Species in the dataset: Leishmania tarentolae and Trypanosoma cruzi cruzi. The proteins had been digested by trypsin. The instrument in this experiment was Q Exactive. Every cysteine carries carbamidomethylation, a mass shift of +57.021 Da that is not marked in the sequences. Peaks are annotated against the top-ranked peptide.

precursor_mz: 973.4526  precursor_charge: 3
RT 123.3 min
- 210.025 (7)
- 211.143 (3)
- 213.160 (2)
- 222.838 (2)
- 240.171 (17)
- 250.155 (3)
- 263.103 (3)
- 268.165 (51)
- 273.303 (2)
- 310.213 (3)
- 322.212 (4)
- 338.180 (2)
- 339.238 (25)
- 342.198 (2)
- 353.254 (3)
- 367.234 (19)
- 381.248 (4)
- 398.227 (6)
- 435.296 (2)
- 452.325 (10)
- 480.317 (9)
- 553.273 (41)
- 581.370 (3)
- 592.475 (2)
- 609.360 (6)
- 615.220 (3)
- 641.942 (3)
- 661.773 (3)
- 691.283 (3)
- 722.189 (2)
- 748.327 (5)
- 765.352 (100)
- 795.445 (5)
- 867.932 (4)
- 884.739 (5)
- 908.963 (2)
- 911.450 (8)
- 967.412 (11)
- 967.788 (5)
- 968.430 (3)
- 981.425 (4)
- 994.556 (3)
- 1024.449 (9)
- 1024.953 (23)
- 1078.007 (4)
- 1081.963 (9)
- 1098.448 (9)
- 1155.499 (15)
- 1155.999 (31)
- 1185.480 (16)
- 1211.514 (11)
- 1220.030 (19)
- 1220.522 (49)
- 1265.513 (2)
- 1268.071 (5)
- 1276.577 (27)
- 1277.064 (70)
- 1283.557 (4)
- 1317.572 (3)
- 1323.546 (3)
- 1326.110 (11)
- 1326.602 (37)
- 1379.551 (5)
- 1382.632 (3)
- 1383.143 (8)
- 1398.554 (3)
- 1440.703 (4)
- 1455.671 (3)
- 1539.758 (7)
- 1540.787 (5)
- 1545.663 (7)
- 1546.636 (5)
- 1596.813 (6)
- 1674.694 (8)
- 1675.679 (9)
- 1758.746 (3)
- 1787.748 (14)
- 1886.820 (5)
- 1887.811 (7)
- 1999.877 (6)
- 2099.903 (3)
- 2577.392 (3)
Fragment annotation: y6 765.352; b3 268.165; y20 2+ isotope 1220.522; y4 553.273; y19 2+ isotope 1155.999; y21 2+ 1276.577; a4 339.238; y20 2+ 1220.030; b4 367.234; a3 240.171; y10 1185.480; y19 2+ 1155.499; y20-NH3 2+ 1211.514; y22 2+ 1326.110; y8 967.412; a5 452.325; b5 480.317; y17 2+ 1024.449; y18 2+ 1081.963; y9 1098.448; y23 2+ isotope 1383.143; b14 1596.813; b6 609.360; y12 1379.551; y6-NH3 748.327; parent-NH3 3+ 967.788; b12 1440.703; PI internal 211.143; y23 2+ 1382.632; PIV internal 310.213; FD internal 263.103; y11 2+ 661.773; b3-H2O 250.155; y22-NH3 2+ 1317.572; y2 338.180; IV internal 213.160
Best hit: GPIVLEFDSYRYVGHSMSDPDSQYR
Probability: 99%
Error: +0.6 ppm; Precursor neutral mass: 2917.336 Da